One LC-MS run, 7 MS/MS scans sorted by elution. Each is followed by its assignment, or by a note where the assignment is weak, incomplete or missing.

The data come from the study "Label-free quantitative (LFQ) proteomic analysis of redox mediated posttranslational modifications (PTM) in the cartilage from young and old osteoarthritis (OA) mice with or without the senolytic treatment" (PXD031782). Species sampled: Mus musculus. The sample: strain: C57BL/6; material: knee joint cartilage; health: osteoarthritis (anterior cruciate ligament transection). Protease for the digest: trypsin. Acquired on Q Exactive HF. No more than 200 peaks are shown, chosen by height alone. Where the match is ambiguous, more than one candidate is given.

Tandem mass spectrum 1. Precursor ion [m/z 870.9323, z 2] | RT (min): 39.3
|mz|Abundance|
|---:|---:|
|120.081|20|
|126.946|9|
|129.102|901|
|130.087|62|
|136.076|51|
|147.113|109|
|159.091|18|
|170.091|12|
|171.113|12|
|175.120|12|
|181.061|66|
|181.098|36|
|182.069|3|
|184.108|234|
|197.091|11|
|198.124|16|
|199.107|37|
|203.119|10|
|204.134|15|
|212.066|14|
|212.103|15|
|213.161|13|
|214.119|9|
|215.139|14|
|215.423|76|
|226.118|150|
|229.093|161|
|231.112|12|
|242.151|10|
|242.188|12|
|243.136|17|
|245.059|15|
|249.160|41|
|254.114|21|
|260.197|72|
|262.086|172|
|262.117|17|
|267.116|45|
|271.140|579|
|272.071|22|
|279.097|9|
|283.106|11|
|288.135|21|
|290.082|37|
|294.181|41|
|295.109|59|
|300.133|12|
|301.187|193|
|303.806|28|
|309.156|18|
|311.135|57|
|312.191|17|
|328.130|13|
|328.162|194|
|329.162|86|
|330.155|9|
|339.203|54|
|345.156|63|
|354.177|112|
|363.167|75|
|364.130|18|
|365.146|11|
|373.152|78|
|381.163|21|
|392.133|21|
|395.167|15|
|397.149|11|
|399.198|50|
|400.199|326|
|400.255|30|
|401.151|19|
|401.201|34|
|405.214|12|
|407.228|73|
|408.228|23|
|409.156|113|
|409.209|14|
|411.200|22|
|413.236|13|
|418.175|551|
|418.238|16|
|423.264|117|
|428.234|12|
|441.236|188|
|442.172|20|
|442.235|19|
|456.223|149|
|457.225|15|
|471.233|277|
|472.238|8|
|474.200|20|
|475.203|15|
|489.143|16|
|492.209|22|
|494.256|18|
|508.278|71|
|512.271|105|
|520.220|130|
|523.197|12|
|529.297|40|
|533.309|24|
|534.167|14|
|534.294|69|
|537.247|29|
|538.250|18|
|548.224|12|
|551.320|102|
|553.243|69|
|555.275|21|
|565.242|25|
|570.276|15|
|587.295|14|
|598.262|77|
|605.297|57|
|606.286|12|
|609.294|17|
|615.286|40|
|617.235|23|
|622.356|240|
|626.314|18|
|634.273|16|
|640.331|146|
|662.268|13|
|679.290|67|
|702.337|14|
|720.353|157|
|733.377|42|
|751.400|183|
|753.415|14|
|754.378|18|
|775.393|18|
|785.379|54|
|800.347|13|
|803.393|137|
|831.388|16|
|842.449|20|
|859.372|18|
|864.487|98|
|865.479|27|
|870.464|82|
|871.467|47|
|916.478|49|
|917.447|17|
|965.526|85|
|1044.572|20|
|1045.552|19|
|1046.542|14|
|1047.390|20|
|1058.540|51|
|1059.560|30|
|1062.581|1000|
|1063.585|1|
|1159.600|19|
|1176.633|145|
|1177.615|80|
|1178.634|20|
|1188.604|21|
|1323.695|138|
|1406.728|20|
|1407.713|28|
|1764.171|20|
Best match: [+57.0215]-VNM[+15.9949]FNPTLEAQYIK
Match probability: 70%
Precursor neutral mass: 1739.850 Da
Peak annotations: y(9) 1062.58, a(1) 129.10, b(2) 271.14, b(3) 418.18, y(5) 622.36, internal-NP-CO 184.11, internal-PTLE 441.24, y(6) 751.40, internal-NM[+15.9949] 262.09, internal-PTLEAQ 640.33, y(10) 1176.63, y(11) 1323.70, y(3) 423.26, internal-NM[+15.9949]F 409.16, b(3)-CH4SO 354.18, y(1) 147.11, internal-PTLEA 512.27, y(4) 551.32, y(7) 864.49, y(8) 965.53, internal-AQY 363.17, y(2) 260.20, y(4)-NH3 534.29, b(5) 679.29, y(1)-NH3 130.09, internal-M[+15.9949]F 295.11, immonium Y 136.08, internal-M[+15.9949]F-CO 267.12, internal-PTL-H2O 294.18, b(5)-CH4SO 615.29, internal-PT 199.11, internal-PT-H2O 181.10, a(4) 537.25, b(4) 565.24, y(4)-H2O 533.31, internal-EAQY 492.21, b(2)-NH3 254.11, immonium F 120.08, y(9)-H2O 1044.57, y(12)-CH4SO 1406.73, b(3)-NH3 401.15, y(9)-NH3 1045.55, y(10)-NH3 1159.60, b(7)-H2O 859.37, a(4) 13C 538.25, internal-LE 243.14, internal-FN 262.12, internal-PTL 312.19, internal-NP 212.10, internal-TL 215.14, b(5)-NH3 662.27, internal-QYI 405.21, internal-PT-CO 171.11, b(4)-NH3 548.22, internal-NM[+15.9949]FN 523.20, y(2)-H2O 242.19, y(9) 13C 1063.59

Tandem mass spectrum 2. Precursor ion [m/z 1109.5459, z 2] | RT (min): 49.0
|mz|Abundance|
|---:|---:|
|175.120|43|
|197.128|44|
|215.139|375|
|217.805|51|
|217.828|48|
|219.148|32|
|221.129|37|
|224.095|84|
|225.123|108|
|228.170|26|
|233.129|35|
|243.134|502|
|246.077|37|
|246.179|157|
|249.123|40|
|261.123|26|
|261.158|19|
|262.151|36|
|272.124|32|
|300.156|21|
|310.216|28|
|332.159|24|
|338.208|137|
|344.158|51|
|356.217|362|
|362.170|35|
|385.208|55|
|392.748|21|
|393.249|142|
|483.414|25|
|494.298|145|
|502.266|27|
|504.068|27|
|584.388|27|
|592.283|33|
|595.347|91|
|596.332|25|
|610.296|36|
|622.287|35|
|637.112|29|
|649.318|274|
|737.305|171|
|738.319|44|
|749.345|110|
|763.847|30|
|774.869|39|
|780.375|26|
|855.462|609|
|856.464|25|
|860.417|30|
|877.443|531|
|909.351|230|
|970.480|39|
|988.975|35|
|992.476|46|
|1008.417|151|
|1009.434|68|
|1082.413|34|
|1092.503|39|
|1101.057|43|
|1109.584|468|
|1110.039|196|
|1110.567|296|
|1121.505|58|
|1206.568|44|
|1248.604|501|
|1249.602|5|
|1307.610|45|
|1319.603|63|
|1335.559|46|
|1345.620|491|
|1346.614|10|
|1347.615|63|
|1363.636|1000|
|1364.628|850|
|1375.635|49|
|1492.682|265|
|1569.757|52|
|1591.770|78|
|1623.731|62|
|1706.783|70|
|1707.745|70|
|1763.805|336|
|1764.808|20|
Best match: EILVGDVGQTVDDPYTTFVK with a sodium ion in place of a proton (+21.982 Da); the site is not settled
Match probability: 90%
Precursor neutral mass: 2217.077 Da
Peak annotations: b(13) 1363.64, y(7) 855.46, b(2) 243.13, b(12) 1248.60, b(13)-H2O 1345.62, a(2) 215.14, b(3) 356.22, y(16) 1763.81, y(13) 1492.68, y(2) 246.18, y(4) 494.30, y(3) 393.25, b(3)-H2O 338.21, b(2)-H2O 225.12, y(5) 595.35, y(14) 1591.77, y(15) 1706.78, b(16)-NH3 1707.75, b(15) 1623.73, internal-LVGD 385.21, internal-PYT-H2O 344.16, y(11) 1307.61, y(10) 1206.57, internal-TF 249.12, y(8) 970.48, internal-TF-CO 221.13, internal-PYT 362.17, internal-PY-CO 233.13, internal-VGD 272.12, internal-PY 261.12, y(2)-H2O 228.17, y(7) 13C 856.46, y(16) 13C 1764.81, b(13)-H2O 13C 1346.61, b(12) 13C 1249.60

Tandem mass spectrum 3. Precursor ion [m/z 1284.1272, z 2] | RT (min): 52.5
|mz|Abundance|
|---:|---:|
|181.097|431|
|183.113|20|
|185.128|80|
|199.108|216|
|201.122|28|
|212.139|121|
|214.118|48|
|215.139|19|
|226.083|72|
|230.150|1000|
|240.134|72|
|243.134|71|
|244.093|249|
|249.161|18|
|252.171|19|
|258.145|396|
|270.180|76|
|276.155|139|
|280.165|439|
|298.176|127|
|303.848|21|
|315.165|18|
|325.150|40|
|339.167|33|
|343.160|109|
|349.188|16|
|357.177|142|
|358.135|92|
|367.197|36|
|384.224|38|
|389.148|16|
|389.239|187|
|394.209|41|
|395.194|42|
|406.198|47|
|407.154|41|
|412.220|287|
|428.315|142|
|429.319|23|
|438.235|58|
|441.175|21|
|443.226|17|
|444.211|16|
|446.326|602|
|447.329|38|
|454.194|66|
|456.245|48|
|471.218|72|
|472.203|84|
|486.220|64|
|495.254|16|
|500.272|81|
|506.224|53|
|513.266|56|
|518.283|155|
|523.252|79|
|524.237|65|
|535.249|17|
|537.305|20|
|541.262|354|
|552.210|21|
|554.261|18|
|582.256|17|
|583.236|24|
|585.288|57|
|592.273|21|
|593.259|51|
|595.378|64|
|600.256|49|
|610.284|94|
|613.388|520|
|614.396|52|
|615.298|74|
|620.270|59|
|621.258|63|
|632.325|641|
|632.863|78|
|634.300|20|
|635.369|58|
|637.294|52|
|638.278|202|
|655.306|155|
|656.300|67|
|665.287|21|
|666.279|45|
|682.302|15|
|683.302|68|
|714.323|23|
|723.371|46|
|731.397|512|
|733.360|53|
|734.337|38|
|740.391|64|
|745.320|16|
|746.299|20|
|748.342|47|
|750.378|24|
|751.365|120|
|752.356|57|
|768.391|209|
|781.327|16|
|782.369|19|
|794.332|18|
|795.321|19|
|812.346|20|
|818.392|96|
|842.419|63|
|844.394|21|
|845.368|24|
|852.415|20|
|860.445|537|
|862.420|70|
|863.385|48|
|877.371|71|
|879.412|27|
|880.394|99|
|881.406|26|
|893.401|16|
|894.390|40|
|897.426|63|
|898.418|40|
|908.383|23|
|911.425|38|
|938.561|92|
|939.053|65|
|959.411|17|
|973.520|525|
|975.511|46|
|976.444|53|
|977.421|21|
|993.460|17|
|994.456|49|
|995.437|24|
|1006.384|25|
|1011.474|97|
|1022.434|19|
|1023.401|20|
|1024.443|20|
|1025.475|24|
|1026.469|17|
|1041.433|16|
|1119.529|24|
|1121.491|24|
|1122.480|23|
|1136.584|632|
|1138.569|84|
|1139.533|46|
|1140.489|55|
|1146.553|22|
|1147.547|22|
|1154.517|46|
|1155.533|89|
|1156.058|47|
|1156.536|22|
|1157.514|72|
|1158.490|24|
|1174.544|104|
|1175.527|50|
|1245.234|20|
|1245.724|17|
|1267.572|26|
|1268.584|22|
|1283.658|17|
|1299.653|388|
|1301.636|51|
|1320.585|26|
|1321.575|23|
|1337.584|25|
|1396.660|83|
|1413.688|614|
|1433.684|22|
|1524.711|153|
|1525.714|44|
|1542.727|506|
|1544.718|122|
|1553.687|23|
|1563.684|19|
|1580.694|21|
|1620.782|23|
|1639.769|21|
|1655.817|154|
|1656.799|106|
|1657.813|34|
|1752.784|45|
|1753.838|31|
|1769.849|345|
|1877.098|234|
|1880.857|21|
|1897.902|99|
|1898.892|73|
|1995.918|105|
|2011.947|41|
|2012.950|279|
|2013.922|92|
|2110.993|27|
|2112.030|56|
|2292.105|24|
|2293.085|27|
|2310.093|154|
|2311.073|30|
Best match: [+57.0215]-SIPTVNENLENYYLEVNELEK
Match probability: 55%
Precursor neutral mass: 2566.240 Da
Peak annotations: a(2) 230.15, y(5) 632.33, y(9) 1136.58, y(11) 1413.69, y(7) 860.45, y(8) 973.52, y(6) 731.40, y(12) 1542.73, internal-PTV-H2O 280.17, internal-PT-H2O 181.10, b(2) 258.15, y(10) 1299.65, internal-PTVNE 541.26, y(14) 1769.85, internal-PTVN 412.22, y(16) 2012.95, internal-NE 244.09, internal-PT 199.11, y(3) 389.24, internal-PTVNEN 655.31, y(4) 518.28, y(19) 2310.09, y(13) 1655.82, y(12)-H2O 1524.71, internal-ENL 357.18, y(2) 276.16, internal-PTV 298.18, internal-VNE 343.16, y(16)-NH3 1995.92, internal-NEN 358.14, internal-EVNE 472.20, y(11)-NH3 1396.66, y(4)-H2O 500.27, y(5)-NH3 615.30, internal-NENL 471.22, b(2)-H2O 240.13, internal-NE-H2O 226.08, internal-LE 243.13, internal-ENLE 486.22, y(7)-H2O 842.42, b(4)-H2O 438.24, y(17) 2112.03, internal-VN 214.12, b(4) 456.25, internal-YLE 406.20, y(12)-H2O 13C 1525.71, internal-ENY 407.15, internal-VNE-H2O 325.15, internal-ENL-H2O 339.17, internal-TV 201.12, b(19) 2292.11, y(19)-H2O(2+) 1146.55, internal-NYY 441.18, internal-TV-H2O 183.11, b(5)-H2O 537.31, internal-LE-CO 215.14, internal-NYYL 554.26, internal-TVN 315.17, internal-ENY-H2O 389.15, internal-TVNE 444.21

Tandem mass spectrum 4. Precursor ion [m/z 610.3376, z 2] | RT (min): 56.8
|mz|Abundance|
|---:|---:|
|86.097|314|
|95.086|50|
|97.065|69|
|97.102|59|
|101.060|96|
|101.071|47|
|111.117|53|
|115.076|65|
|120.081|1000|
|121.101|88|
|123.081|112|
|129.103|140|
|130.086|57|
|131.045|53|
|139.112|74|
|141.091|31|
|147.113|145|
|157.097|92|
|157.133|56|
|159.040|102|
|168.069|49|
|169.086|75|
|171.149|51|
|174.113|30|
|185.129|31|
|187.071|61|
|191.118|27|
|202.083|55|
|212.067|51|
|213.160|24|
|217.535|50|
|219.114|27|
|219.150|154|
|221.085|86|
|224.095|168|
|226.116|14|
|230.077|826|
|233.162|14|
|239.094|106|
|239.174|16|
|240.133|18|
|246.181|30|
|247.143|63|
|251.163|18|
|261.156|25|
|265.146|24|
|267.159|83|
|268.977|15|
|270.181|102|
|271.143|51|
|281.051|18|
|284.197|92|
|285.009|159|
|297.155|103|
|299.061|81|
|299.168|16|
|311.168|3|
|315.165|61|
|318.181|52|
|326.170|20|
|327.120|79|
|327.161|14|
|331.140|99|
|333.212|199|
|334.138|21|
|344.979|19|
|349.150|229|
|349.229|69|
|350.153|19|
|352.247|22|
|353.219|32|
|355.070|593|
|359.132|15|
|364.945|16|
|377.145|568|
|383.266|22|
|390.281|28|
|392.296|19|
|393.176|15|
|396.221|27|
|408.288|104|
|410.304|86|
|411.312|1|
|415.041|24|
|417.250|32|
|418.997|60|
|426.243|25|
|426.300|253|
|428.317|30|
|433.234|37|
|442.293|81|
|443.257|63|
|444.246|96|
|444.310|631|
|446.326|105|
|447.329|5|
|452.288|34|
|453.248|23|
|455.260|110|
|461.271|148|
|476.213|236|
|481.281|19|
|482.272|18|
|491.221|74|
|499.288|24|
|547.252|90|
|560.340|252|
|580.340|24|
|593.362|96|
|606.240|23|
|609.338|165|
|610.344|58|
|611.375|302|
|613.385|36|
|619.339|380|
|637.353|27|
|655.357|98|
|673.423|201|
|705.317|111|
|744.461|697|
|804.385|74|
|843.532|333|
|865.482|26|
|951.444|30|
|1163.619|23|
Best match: [+43.0058]-DAFVAIVQSVK
Match probability: 85%
Monoisotopic mass: 1218.6608 Da
Precursor mass error: -0.2 ppm
Intensity explained: 51%
Precursor neutral mass: 1218.661 Da
Peak annotations: immonium F 120.08, b(2) 230.08, y(7) 744.46, b(3) 377.15, y(8) 843.53, immonium L/I 86.10, y(5) 560.34, b(4) 476.21, a(3) 349.15, y(6) 673.42, y(3) 333.21, internal-FV-CO 219.15, y(4) 461.27, y(1) 147.11, y(1)-H2O 129.10, internal-VQS-H2O 297.16, b(1) 159.04, y(4)-NH3 444.25, internal-VAI 284.20, b(5) 547.25, internal-FV 247.14, y(4)-H2O 443.26, internal-VQS 315.17, y(1)-NH3 130.09, internal-AI-CO 157.13, a(2) 202.08, a(1) 131.05, internal-AFV 318.18, b(2)-H2O 212.07, immonium Q 101.07, internal-AI 185.13, y(2) 246.18, internal-AF 219.11, internal-AF-CO 191.12, internal-IV 213.16, internal-VAIV 383.27, a(3) 13C 350.15, b(3)-H2O 359.13

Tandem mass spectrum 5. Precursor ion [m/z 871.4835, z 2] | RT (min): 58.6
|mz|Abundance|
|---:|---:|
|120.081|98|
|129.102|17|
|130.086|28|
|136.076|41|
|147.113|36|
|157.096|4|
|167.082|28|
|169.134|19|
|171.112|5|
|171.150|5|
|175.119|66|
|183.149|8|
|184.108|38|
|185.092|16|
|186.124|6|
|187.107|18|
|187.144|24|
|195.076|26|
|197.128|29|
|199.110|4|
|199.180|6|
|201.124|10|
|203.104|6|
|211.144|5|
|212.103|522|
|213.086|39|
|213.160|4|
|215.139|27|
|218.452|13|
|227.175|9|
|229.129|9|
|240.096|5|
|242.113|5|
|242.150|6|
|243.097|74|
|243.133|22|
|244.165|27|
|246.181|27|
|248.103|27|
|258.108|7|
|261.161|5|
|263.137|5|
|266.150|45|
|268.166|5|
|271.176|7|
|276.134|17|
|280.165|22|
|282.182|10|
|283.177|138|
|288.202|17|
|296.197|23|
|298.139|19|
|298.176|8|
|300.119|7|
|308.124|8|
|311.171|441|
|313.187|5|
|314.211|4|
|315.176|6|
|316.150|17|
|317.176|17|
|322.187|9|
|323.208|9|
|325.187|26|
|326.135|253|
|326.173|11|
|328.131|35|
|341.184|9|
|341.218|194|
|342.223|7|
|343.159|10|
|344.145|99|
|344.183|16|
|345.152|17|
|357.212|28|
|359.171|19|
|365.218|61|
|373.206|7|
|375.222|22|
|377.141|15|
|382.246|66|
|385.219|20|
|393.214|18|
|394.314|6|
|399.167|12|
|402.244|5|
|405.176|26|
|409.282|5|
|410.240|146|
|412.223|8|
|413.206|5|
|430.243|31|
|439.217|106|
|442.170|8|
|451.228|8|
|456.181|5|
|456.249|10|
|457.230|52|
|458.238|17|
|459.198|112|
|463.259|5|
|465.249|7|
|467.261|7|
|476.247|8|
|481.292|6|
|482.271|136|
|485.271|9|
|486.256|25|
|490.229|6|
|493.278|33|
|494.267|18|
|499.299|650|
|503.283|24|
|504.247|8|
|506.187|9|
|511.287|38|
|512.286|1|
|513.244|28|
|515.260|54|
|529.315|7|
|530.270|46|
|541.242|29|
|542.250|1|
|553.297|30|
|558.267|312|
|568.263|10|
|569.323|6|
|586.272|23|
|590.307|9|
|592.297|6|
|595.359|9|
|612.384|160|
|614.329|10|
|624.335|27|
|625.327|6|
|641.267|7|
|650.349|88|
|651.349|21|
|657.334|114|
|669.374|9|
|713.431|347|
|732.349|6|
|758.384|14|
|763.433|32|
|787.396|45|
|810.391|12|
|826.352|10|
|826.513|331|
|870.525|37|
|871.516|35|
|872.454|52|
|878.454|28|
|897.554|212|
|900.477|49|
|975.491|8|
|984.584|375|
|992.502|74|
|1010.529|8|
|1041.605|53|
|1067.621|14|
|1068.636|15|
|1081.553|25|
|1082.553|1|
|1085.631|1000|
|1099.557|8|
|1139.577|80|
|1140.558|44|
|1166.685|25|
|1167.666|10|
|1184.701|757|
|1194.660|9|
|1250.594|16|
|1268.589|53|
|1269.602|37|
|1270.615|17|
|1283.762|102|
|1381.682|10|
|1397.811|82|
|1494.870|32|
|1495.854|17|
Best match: [+43.0058]-GFPNVVTSAITLPNIR
Match probability: 85%
Monoisotopic mass: 1740.9523 Da
Precursor mass error: +0.1 ppm
Intensity explained: 66%
Precursor neutral mass: 1740.952 Da
Peak annotations: y(10) 1085.63, y(11) 1184.70, y(4) 499.30, internal-PN 212.10, internal-PNV 311.17, y(9) 984.58, y(6) 713.43, y(7) 826.51, b(5) 558.27, y(8) 897.55, y(5) 612.38, internal-PNVV 410.24, y(4)-NH3 482.27, b(6) 657.33, b(4) 459.20, y(12) 1283.76, immonium F 120.08, y(13) 1397.81, y(1) 175.12, a(5) 530.27, internal-PNVVT 511.29, internal-PN-CO 184.11, y(14) 1494.87, b(5)-NH3 541.24, internal-IT-H2O 197.13, b(2) 248.10, internal-IT 215.14, internal-LPN 325.19, y(11)-H2O 1166.69, internal-IT-CO 187.14, y(3)-NH3 385.22, internal-FPN 359.17, internal-FPNV 458.24, y(2) 288.20, y(10)-H2O 1067.62, b(7) 758.38, internal-VT 201.12, y(11)-NH3 1167.67, y(5)-NH3 595.36, internal-LP-CO 183.15, b(4)-NH3 442.17, y(2)-NH3 271.18, internal-TSAI 373.21, y(4)-H2O 481.29, internal-NVV 313.19, internal-LP 211.14, y(3) 402.24, internal-PNVVT 13C 512.29, b(5)-NH3 13C 542.25

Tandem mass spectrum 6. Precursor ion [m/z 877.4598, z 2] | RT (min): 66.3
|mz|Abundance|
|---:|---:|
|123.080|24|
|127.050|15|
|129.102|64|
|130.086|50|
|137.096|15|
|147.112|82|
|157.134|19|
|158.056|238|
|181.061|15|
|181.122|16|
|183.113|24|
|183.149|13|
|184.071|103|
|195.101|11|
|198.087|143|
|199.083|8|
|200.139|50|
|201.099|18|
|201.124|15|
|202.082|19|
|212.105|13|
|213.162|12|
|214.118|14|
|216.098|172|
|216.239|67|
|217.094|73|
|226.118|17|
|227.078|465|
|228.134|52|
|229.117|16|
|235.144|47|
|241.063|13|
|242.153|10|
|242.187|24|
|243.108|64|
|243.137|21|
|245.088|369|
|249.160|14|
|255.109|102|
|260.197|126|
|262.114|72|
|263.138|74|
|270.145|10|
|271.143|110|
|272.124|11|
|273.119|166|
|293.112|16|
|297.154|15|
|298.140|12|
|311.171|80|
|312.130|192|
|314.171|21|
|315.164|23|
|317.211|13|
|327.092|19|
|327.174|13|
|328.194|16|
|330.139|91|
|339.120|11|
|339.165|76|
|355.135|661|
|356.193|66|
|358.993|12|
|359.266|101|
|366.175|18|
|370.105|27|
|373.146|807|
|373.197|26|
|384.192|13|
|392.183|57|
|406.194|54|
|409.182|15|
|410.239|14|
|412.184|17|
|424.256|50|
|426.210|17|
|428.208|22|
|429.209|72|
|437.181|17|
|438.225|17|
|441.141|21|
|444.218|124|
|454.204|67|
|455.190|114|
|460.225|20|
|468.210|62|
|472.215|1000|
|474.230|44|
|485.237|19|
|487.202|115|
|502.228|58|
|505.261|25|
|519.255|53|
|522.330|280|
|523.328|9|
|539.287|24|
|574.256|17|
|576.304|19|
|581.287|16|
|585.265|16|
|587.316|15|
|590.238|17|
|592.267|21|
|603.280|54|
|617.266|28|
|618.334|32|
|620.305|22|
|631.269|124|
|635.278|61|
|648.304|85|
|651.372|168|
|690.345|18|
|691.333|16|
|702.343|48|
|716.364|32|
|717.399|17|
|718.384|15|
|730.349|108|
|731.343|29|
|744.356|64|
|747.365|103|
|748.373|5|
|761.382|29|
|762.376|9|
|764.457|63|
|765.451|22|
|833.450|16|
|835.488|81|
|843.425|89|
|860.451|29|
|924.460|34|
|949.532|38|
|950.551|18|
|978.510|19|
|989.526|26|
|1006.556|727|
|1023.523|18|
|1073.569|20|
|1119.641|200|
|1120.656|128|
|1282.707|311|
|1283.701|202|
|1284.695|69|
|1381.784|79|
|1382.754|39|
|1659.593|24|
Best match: [+43.0058]-GGSQVYIGNALEYVLK
Match probability: 90%
Monoisotopic mass: 1752.9046 Da
Precursor mass error: +0.2 ppm
Intensity explained: 71%
Precursor neutral mass: 1752.905 Da
Peak annotations: b(5) 472.22, b(4) 373.15, y(9) 1006.56, b(4)-H2O 355.14, b(3)-H2O 227.08, b(3) 245.09, y(11) 1282.71, y(4) 522.33, b(2) 158.06, y(11) 13C 1283.70, y(10) 1119.64, internal-SQ 216.10, y(5) 651.37, internal-GSQ 273.12, internal-SQ-H2O 198.09, y(2) 260.20, a(5) 444.22, b(5)-NH3 455.19, b(7)-H2O 730.35, internal-GSQ-H2O 255.11, y(3) 359.27, y(1) 147.11, y(7) 835.49, y(12) 1381.78, internal-VY 263.14, a(3) 217.09, y(11) 13C2 1284.70, b(5)-H2O 454.20, internal-IGNA 356.19, y(1)-H2O 129.10, internal-GNA 243.11, y(6) 764.46, b(6) 635.28, internal-EYV 392.18, internal-LEY 406.19, internal-QV 228.13, y(1)-NH3 130.09, internal-QV-CO 200.14, internal-VY-CO 235.14, y(8) 949.53, b(7)-NH3 731.34, b(6)-H2O 617.27, y(9)-NH3 989.53, y(2)-H2O 242.19, internal-SQV 315.16, internal-ALE 314.17, internal-EY 293.11, internal-SQV-H2O 297.15, internal-VL 213.16

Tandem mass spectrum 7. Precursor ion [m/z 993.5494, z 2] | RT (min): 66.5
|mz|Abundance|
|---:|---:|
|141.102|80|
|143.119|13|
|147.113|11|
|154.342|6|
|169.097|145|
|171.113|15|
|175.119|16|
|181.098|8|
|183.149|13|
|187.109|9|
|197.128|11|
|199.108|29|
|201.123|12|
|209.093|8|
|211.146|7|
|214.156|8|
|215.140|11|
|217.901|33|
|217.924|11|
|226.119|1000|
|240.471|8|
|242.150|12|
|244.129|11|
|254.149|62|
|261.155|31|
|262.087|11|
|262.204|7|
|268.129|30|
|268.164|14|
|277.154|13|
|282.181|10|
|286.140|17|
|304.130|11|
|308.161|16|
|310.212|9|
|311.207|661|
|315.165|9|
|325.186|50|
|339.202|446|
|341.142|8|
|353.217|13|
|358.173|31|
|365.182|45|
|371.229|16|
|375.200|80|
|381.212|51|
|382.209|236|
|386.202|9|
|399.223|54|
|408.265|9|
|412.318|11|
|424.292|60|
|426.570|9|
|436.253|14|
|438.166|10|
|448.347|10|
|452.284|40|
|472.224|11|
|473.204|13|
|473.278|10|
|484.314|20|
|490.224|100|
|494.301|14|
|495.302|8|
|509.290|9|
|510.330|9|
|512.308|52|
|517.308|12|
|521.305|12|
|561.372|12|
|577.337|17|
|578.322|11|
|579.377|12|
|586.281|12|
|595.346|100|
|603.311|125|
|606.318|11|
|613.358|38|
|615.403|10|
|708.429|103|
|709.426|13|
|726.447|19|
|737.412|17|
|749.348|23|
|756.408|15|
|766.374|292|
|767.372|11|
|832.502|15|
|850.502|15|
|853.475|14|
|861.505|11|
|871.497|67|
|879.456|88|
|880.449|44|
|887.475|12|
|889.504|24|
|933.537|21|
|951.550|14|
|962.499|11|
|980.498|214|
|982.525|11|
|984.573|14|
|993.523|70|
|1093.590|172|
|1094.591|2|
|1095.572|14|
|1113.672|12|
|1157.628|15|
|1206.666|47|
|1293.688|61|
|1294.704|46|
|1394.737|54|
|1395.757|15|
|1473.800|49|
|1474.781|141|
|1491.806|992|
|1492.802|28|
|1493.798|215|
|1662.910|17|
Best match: [+43.0058]-LPAGLPTSLLTLYLDNNK
Match probability: 85%
Monoisotopic mass: 1985.0833 Da
Precursor mass error: +0.5 ppm
Intensity explained: 69%
Precursor neutral mass: 1985.084 Da
Peak annotations: internal-PAG 226.12, y(13) 1491.81, internal-PAGL 339.20, y(6) 766.37, b(4) 382.21, y(8) 980.50, y(9) 1093.59, internal-PA 169.10, y(13)-NH3 1474.78, y(5) 603.31, y(4) 490.22, y(7) 879.46, internal-PA-CO 141.10, y(3) 375.20, b(2) 254.15, y(11) 1293.69, internal-LPTS 399.22, y(12) 1394.74, internal-PTSLL 512.31, b(3) 325.19, y(13)-H2O 1473.80, y(10) 1206.67, internal-PTSLLT 613.36, y(3)-NH3 358.17, y(2) 261.16, internal-PTS-H2O 268.13, internal-PT 199.11, y(13) 13C 1492.80, y(6)-NH3 749.35, internal-PTS 286.14, internal-GL 171.11, internal-GLP 268.16, internal-PAGLP 436.25, y(4)-NH3 473.20, internal-LY 277.15, internal-GL-CO 143.12, internal-LP-CO 183.15, y(5)-NH3 586.28, internal-SL 201.12, internal-AGL 242.15, y(6) 13C 767.37, internal-LT-H2O 197.13, y(2)-NH3 244.13, y(1) 147.11, y(8)-H2O 962.50, internal-LT 215.14, internal-PT-H2O 181.10, internal-LP 211.15, y(9) 13C 1094.59